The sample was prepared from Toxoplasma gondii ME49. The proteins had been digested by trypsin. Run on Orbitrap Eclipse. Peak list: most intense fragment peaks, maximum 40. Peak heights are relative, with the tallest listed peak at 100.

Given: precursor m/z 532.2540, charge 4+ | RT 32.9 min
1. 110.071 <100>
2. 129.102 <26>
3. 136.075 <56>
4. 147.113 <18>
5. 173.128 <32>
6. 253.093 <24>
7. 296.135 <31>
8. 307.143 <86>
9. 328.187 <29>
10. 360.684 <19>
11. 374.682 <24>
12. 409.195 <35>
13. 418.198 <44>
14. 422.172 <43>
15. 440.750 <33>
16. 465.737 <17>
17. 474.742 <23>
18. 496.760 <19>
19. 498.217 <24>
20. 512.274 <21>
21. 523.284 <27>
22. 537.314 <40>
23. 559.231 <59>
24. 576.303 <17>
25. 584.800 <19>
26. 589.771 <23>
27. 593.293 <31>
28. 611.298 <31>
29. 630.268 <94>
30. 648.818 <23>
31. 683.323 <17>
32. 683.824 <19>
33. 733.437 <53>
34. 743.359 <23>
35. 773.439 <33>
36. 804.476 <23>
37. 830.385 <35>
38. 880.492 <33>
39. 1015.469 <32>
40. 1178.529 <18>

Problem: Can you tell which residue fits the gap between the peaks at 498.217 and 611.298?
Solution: The spacing comes out at 113.081. That corresponds to leucine or isoleucine (L/I), residue mass 113.084.

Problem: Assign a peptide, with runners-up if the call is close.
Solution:
1. TGHAMLHSLYGQSLAHDC(+57.02)K 0.99

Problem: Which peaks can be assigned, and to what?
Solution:
- 110.071: imm. H
- 129.102: y(1)-H2O
- 136.075: imm. Y
- 147.113: y(1)
- 253.093: internal HD
- 296.135: b(3)
- 307.143: y(2)
- 374.682: b(7)++
- 409.195: b(8)-H2O++
- 418.198: b(8)++
- 422.172: y(3)
- 465.737: b(9)-H2O++
- 474.742: b(9)++
- 498.217: b(5)
- 559.231: y(4)
- 589.771: y(10)++
- 593.293: b(6)-H2O
- 611.298: b(6)
- 630.268: y(5)
- 648.818: b(12)++
- 683.323: b(13)-H2O++
- 683.824: b(13)-NH3++
- 743.359: y(6)
- 830.385: y(7)
- 1015.469: y(9)
- 1178.529: y(10)

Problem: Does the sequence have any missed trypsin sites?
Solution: None were missed.

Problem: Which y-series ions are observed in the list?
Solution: y1, y2, y3, y4, y5, y6, y7, y9 and y10.